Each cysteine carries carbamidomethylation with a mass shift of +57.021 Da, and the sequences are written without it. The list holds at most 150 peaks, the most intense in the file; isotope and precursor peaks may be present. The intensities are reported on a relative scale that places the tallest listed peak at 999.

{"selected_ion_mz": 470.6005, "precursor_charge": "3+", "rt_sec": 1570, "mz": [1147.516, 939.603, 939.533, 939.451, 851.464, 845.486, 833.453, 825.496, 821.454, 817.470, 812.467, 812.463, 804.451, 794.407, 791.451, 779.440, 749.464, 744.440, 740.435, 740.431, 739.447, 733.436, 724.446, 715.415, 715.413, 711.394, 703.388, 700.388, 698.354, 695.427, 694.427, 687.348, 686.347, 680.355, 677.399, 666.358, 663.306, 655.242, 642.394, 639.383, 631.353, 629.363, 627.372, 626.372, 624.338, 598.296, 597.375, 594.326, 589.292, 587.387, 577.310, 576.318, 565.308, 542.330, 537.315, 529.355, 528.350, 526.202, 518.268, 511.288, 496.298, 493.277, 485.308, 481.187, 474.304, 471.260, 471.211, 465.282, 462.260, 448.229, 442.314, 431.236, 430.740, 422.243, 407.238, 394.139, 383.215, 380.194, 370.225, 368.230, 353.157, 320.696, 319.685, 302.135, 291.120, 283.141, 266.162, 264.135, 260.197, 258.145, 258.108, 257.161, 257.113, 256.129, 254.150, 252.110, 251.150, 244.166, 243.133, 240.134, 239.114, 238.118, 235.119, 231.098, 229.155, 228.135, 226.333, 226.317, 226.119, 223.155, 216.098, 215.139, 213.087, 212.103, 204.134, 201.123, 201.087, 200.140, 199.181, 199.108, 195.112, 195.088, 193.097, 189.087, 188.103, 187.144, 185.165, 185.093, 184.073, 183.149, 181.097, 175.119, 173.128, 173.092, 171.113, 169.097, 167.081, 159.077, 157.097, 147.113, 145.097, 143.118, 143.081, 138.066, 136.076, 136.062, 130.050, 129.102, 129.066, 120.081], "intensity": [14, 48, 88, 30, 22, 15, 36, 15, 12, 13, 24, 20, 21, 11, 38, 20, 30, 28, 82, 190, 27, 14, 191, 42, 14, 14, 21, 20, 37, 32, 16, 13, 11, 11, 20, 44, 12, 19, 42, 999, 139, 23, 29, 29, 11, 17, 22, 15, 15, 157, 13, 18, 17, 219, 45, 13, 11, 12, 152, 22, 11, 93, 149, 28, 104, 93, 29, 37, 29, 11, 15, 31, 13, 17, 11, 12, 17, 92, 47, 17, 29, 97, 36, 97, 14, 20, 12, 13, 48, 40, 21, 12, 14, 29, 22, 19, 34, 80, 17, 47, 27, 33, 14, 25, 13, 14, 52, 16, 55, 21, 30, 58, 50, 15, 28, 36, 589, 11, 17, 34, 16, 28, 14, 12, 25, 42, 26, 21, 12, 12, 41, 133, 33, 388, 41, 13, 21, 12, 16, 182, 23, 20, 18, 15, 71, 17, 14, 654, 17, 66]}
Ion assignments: y(1) +R at 175.119, y(3) +QQ at 431.236, y(4) +S at 518.268, y(5) +L at 631.353, y(6) +I at 744.440, y(7) +T at 845.486, b(2) +HK at 266.162, b(5) +EAV at 565.308, b(6) +T at 666.358, b(7) +I at 779.440, b(4)-H2O at 448.229, a(5) at 537.315
Top candidate: HKEAVTILSQQR
Posterior probability: 90%
Monoisotopic mass: 1408.7787 Da
Matched intensity: 8%
Source protein: Golgi-associated PDZ and coiled-coil motif-containing protein (Gopc, A0A8I5ZTW6)
Organism: Rattus norvegicus
Probably co-isolated: AETPGPQIK (2+), giving y(1) at 147.113, b(2) at 201.087, y(2) at 260.197, b(3) at 302.135, y(4) at 485.308, y(5) at 542.330, y(6) at 639.383, y(7) at 740.431, b(8) at 794.407

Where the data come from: The sample under study is from Rattus norvegicus. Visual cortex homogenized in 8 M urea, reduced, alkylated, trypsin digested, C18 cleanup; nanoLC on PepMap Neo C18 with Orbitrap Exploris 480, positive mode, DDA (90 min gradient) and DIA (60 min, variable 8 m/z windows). Sample conditions: strain: Brown Norway; material: visual cortex. enzyme=trypsin. Tandem mass spectra were obtained on Orbitrap Exploris 480.